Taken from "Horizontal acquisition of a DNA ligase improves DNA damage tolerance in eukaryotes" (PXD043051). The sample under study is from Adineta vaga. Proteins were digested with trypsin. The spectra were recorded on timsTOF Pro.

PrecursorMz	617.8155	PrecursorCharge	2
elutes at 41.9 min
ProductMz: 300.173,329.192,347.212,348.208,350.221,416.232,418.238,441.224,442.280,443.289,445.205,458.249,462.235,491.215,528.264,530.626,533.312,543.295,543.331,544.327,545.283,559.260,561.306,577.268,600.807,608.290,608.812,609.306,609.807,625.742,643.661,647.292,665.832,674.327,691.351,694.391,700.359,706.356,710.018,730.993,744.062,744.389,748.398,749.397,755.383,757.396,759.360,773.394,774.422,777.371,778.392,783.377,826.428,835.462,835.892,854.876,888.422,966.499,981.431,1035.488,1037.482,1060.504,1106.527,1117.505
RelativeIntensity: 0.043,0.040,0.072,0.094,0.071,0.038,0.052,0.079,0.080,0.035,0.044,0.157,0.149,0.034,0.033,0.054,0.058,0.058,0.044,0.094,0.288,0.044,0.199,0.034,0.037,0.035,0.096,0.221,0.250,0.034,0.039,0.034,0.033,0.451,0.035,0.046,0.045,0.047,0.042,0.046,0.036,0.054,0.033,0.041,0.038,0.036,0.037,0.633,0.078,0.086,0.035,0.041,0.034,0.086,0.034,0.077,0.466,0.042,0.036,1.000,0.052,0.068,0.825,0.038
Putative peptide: KAFDVESPWR - 0.99
Modified residues: none; Formula: C57H83N15O16; Calculated mass: 1233.6142 Da; Intensity explained: 73%; Cleavages seen: 8 of 9; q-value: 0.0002; Observed mass: 1233.616 Da; Residues whose order the peaks leave open: P8-W9
Marked peaks:
b3 347.212
y3-NH3 441.224
b4-NH3 445.205
y3 458.249
b4 462.235
int(FDVE) 491.215
a5 533.312
b5-H2O 543.295
y4 545.283
b5 561.306
precursor-H2O^2 608.812
precursor-NH3^2 609.306
precursor-NH3^2 M+1 609.807
y5 674.327
y6-H2O 755.383
b7-H2O 759.360
y6 773.394
b7 777.371
y7 888.422
y8 1035.488
b9 1060.504
y9 1106.527